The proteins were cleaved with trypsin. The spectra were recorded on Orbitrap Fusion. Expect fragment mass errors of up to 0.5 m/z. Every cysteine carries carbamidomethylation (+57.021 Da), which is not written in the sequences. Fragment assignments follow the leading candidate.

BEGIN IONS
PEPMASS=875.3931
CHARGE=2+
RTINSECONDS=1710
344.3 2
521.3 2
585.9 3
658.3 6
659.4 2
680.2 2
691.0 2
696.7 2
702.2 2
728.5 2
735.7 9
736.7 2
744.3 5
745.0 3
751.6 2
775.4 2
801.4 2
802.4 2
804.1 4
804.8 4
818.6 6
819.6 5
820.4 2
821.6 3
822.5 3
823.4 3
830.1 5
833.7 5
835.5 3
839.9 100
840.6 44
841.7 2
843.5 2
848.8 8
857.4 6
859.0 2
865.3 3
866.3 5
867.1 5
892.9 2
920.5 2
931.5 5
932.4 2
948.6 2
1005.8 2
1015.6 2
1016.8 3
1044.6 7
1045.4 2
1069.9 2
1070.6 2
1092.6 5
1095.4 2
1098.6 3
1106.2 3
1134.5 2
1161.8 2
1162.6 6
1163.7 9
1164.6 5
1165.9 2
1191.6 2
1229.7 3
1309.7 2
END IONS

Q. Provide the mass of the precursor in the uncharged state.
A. A neutral mass of 1748.772 Da follows from (m/z − 1.00728) × 2.

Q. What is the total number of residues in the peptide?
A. Peptide length = 15 residues.

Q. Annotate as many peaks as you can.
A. 658.3: y5+ | 931.5: y8+ +TGD | 1044.6: y9+ +L | 1229.7: y11+ +GK | 521.3: b4+ | 920.5: b8+ | 1092.6: b10+ +GD | 1309.7: b12+ +GC | 735.7: y13-H2O++ | 801.4: b7-H2O+ | 659.4: y5+ isotope | 932.4: y8+ isotope | 1045.4: y9+ isotope

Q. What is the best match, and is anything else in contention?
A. FDEEGKLTGDGCFFK
Probability correct: 99%
Next best: none found

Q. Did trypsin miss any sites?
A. Number missed: 1, directly after K6.

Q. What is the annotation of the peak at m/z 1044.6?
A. m/z 1044.6 corresponds to y9+, i.e. the last 9 residues (LTGDGCFFK), charge 1+.